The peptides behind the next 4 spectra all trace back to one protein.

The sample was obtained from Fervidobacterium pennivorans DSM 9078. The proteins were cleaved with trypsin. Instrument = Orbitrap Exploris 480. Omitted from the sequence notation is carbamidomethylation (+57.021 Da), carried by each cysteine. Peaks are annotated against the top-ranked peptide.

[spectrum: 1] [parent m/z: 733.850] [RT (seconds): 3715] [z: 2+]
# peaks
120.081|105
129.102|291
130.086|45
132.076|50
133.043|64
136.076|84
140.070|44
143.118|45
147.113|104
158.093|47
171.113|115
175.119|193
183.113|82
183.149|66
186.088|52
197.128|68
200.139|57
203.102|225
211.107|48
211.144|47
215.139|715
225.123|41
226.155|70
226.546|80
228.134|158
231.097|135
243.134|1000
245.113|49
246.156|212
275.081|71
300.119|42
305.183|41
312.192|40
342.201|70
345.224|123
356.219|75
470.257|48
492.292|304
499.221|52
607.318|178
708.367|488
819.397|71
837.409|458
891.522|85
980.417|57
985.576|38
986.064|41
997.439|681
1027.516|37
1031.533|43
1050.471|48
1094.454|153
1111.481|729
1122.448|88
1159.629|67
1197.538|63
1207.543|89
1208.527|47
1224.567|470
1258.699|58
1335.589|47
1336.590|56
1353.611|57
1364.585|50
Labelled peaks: 175.12 (y1); 246.16 (y2); 345.22 (y3); 492.29 (y4); 607.32 (y5); 708.37 (y6); 837.41 (y7); 997.44 (y8); 499.22 (y8^2); 1111.48 (y9); 1224.57 (y10); 1353.61 (y11); 243.13 (b2); 356.22 (b3); 470.26 (b4); 158.09 (y1-NH3); 819.40 (y7-H2O); 980.42 (y8-NH3); 1094.45 (y9-NH3); 1207.54 (y10-NH3); 1335.59 (y11-H2O); 1336.59 (y11-NH3); 225.12 (b2-H2O); 215.14 (a2); 143.12 (int. VA-CO); 171.11 (int. VA); 200.14 (int. LN-CO); 203.10 (int. ET-CO); 228.13 (int. LN); 231.10 (int. ET); 275.08 (int. NC); 120.08 (imm F); 133.04 (imm C(cam))
Proposed peptide: LELNCETDFVAR - firm, 99%

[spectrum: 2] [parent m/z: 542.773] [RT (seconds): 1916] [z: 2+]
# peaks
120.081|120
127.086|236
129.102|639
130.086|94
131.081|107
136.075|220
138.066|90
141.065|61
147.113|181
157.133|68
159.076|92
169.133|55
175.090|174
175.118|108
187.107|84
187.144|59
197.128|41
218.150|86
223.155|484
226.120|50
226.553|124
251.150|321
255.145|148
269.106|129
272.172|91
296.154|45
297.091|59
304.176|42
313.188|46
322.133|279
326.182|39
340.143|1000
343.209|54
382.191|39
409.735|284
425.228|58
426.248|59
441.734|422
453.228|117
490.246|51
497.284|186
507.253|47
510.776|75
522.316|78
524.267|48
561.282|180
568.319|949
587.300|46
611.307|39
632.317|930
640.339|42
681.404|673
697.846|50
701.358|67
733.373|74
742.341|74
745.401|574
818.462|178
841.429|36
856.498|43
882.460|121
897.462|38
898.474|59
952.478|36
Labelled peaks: 175.12 (y1); 272.17 (y2); 343.21 (y3); 490.25 (y4); 561.28 (y5); 632.32 (y6); 745.40 (y7); 882.46 (y8); 441.73 (y8^2); 507.25 (y9^2); 340.14 (b3); 453.23 (b4); 524.27 (b5); 742.34 (b7); 255.15 (y2-NH3); 326.18 (y3-NH3); 426.25 (y4-CH4SO); 497.28 (y5-CH4SO); 568.32 (y6-CH4SO); 681.40 (y7-CH4SO); 818.46 (y8-CH4SO); 409.74 (y8-CH4SO^2); 322.13 (b3-H2O); 175.09 (a2); 510.78 (prec-CH4SO^2); 223.16 (int. HI-CO); 251.15 (int. HI); 269.11 (int. MH); 382.19 (int. MHI)
Proposed peptide: AMHIAAM[+15.9949]APR - firm, 99%

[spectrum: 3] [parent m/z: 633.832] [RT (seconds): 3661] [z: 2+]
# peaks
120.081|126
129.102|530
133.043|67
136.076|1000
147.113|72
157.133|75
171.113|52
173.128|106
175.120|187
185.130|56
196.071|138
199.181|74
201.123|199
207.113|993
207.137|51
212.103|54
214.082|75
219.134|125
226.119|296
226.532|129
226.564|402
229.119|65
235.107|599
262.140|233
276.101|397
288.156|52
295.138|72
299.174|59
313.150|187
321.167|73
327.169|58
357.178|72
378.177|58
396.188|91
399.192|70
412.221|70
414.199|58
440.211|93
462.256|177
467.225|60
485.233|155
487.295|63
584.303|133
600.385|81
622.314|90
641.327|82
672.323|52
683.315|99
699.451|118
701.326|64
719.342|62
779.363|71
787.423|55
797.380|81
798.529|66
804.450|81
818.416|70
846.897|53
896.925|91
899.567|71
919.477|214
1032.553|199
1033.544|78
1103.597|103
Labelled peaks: 262.14 (y2); 462.26 (y4); 804.45 (y7); 919.48 (y8); 1032.55 (y9); 1103.60 (y10); 235.11 (b2); 787.42 (y7-NH3); 207.11 (a2); 357.18 (int. LDQ); 136.08 (imm Y)
Proposed peptide: YALDQTISIKD - firm, 99%

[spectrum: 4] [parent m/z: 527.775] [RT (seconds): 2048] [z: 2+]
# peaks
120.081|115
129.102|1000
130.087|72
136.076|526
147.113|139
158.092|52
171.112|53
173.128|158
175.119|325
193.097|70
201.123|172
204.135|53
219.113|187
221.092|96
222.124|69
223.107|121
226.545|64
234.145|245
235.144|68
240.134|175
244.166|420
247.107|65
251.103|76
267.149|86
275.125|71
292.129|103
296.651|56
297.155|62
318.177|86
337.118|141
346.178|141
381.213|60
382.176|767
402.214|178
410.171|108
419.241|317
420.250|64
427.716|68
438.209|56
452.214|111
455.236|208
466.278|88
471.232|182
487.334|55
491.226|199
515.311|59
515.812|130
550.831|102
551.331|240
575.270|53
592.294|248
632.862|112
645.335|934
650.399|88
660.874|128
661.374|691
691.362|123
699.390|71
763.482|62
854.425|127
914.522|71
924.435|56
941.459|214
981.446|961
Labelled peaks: 147.11 (y1); 204.14 (y2); 318.18 (y3); 455.24 (y4); 592.29 (y5); 296.65 (y5^2); 691.36 (y6); 854.43 (y7); 427.72 (y7^2); 941.46 (y8); 471.23 (y8^2); 201.12 (b2); 129.10 (y1-H2O); 130.09 (y1-NH3); 438.21 (y4-NH3); 575.27 (y5-NH3); 924.44 (y8-NH3); 346.18 (b3-H2O); 173.13 (a2); 136.08 (imm Y)
Proposed peptide: ISYVHHNGK - firm, 99%

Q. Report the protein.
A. Elongation factor Ts (tsf, H9UB54).

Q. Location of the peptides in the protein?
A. ISYVHHNGK (62-70), LELNCETDFVAR (75-86), AMHIAAMAPR (98-107), YALDQTISIKD (162-172).

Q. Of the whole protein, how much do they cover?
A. 21% (42 of 197 residues).